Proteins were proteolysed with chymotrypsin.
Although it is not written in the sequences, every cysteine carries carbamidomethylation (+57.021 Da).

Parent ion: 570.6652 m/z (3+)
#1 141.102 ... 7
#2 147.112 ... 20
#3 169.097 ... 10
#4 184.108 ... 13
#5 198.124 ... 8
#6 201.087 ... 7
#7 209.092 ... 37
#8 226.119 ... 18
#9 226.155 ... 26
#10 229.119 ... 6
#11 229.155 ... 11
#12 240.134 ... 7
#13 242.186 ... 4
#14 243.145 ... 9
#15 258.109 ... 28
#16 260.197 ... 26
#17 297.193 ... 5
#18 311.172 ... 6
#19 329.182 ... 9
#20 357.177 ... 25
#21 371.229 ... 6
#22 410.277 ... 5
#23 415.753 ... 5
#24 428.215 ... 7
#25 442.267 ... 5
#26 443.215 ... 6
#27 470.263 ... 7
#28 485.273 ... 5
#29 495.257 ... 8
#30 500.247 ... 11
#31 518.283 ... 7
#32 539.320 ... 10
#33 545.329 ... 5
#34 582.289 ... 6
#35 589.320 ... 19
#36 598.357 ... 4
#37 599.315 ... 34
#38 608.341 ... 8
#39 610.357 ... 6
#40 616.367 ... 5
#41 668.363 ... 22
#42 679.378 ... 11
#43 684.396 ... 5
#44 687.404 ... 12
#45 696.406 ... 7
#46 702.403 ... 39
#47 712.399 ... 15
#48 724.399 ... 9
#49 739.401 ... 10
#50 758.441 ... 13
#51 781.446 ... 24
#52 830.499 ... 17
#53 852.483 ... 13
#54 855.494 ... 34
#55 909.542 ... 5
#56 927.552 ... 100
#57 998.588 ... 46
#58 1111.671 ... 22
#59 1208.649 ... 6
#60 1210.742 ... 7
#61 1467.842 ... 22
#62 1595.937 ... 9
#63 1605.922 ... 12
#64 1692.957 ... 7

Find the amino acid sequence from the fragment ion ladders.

Precursor m/z 570.6652 at 3+ works out to 1708.974 Da neutral mass.

y ions read from the C-terminal end; the starting point is water plus a proton (19.018):
y1 147.112: +128.094 = K
y2 260.197: +113.085 = L/I
y4 518.283: +258.086 = a gap consistent with E + E
y5 589.320: +71.037 = A
y6 702.403: +113.083 = L/I
y7 830.499: +128.096 = K
y8 927.552: +97.053 = P
y9 998.588: +71.036 = A
y10 1111.671: +113.083 = L/I
y11 1210.742: +99.071 = V
y? 1467.842: +257.100 = possibly A + W, or C(+57.02) + P, or E + Q
y? 1595.937: +128.095 = K
The whole peptide (MH+) lies 114.04 above the last y ion, matching N

In the b series, reading runs from the N-terminus and begins at a proton (1.007):
b2 243.145: +242.138 = possibly E + L/I, or K + N
b? 500.247: +257.102 = possibly A + W, or C(+57.02) + P, or E + Q
b? 599.315: +99.068 = V
b? 712.399: +113.084 = L/I

The steps fix NK[257.102]VLAPKLA[258.086]LK, where a mass stands for residues that they leave open. L stands for leucine or isoleucine, which have the same mass.

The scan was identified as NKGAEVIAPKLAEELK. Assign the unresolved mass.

GAE weighs 257.101, for the gap of 257.102.
EE weighs 258.085, for the gap of 258.086.
Whole peptide: calculated 1708.972 Da, measured 1708.974.

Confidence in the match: 99%
What each peak is: 927.552 is y8 | 998.588 is y9 | 702.403 is y6 | 855.494 is precursor^2 | 599.315 is b6 | 258.109 is internal GAE | 260.197 is y2 | 226.155 is internal PK | 357.177 is internal GAEV | 1467.842 is y14 | 668.363 is internal PKLAEE | 1111.671 is y10 | 147.112 is y1 | 589.320 is y5 | 226.119 is b2-NH3 | 830.499 is y7 | 712.399 is b7 | 500.247 is b5 | 169.097 is internal AP | 539.320 is internal PKLAE | 243.145 is b2 | 1595.937 is y15 | 141.102 is internal AP-CO | 201.087 is internal AE | 518.283 is y4 | 1210.742 is y11 | 371.229 is y3-H2O | 229.119 is internal EV | 443.215 is internal LAEE | 582.289 is b6-NH3 | 410.277 is internal IAPK | 297.193 is internal APK | 909.542 is y8-H2O | 442.267 is internal KLAE | 415.753 is y7^2 | 684.396 is y6-H2O | 242.186 is y2-H2O